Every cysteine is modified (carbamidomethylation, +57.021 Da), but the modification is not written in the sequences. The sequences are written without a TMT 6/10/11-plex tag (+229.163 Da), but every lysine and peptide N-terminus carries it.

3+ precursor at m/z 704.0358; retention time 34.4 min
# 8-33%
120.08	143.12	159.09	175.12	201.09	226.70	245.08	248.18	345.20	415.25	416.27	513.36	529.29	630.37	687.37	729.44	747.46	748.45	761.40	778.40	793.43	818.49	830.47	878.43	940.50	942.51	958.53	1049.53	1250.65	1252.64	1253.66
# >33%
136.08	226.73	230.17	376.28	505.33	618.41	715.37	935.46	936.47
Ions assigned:
- y1 +K, 376.28
- y2 +E, 505.33
- y3 +L, 618.41
- y4 +E, 747.46
- y5 +A, 818.49
- b1 +D, 345.20
- b3 +PS, 529.29
- b4 +W, 715.37
- b5 +Y, 878.43
- b6 +G, 935.46
- y4-H2O, 729.44
- a4, 687.37
- internal EA, 201.09
- internal DE, 245.08
- immonium Y, 136.08
- immonium W, 159.09
- cleaved tag, 230.17
- y4 13C, 748.45
- b6 13C, 936.47
Best match: DPSWYGIDEAELEK
Chance of being right: 0.99
Competing matches: -
Mods: only the fixed ones
Formula: C90[13C]8H146N18[15N]2O31
Precursor mass error: +8.7 ppm
Matched intensity: 68%
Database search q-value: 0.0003

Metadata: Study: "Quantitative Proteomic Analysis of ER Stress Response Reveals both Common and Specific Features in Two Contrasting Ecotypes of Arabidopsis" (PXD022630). The sample was sourced from Arabidopsis thaliana. Sample conditions: material: whole seedlings. Digest: trypsin. The spectra come from Q Exactive, and fragmentation was by HCD.